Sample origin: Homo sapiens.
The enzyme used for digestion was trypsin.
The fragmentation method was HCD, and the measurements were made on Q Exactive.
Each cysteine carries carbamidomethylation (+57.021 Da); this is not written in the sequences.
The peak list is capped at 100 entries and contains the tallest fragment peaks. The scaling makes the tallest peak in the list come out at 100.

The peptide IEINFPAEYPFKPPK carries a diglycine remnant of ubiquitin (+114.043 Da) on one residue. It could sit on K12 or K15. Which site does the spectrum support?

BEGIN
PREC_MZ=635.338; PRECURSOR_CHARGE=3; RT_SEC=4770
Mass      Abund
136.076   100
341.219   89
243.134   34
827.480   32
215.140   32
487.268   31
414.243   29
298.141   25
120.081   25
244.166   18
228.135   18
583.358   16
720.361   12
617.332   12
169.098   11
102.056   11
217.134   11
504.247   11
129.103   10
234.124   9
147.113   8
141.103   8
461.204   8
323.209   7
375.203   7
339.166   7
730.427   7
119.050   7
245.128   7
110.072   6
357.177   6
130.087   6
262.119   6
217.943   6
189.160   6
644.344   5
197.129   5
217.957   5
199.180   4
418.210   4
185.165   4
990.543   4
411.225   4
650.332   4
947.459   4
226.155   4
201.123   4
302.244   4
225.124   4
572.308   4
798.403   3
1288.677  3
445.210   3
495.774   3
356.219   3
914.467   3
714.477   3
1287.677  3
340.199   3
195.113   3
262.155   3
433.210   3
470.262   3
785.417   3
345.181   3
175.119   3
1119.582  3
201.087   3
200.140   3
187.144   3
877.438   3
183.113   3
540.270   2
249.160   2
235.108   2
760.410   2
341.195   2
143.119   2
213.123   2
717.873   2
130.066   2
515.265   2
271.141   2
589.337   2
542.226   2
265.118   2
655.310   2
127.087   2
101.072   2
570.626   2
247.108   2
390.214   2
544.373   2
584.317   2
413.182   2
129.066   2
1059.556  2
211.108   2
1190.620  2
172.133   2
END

Result: site K12, IEINFPAEYPFK[GG]PPK. ion(s): y1 at 147.113, y2 at 244.166 and y3 at 341.219 | fits: K12 | does not fit: K15.

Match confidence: 99%
Peak identities:
m/z 147.113: y1
m/z 244.166: y2
m/z 341.219: y3
m/z 583.358: y4
m/z 730.427: y5
m/z 827.480: y6
m/z 414.243: y6²⁺
m/z 990.543: y7
m/z 495.774: y7²⁺
m/z 1119.582: y8
m/z 1190.620: y9
m/z 1287.677: y10
m/z 644.344: y10²⁺
m/z 717.873: y11²⁺
m/z 243.134: b2
m/z 356.219: b3
m/z 470.262: b4
m/z 617.332: b5
m/z 785.417: b7
m/z 914.467: b8
m/z 129.103: y1-H2O
m/z 130.087: y1-NH3
m/z 226.155: y2-H2O
m/z 323.209: y3-H2O
m/z 225.124: b2-H2O
m/z 215.140: a2
m/z 589.337: a5
m/z 141.103: internal PA-CO
m/z 169.098: internal PA
m/z 195.113: internal PP
m/z 200.140: internal IN-CO
m/z 201.087: internal AE
m/z 217.134: internal FP-CO
m/z 228.135: internal IN
m/z 234.124: internal NF-CO
m/z 245.128: internal FP
m/z 262.119: internal NF
m/z 298.141: internal PAE
m/z 339.166: internal EIN-H2O
m/z 340.199: internal K[GG]P
m/z 357.177: internal EIN
m/z 375.203: internal INF
m/z 390.214: internal FK[GG]
m/z 445.210: internal FPAE
m/z 461.204: internal PAEY
m/z 487.268: internal PFK[GG]
m/z 504.247: internal EINF
m/z 584.317: internal PFK[GG]P
m/z 650.332: internal YPFK[GG]
m/z 102.056: imm(E)
m/z 120.081: imm(F)
m/z 136.076: imm(Y)
m/z 1288.677: y10+i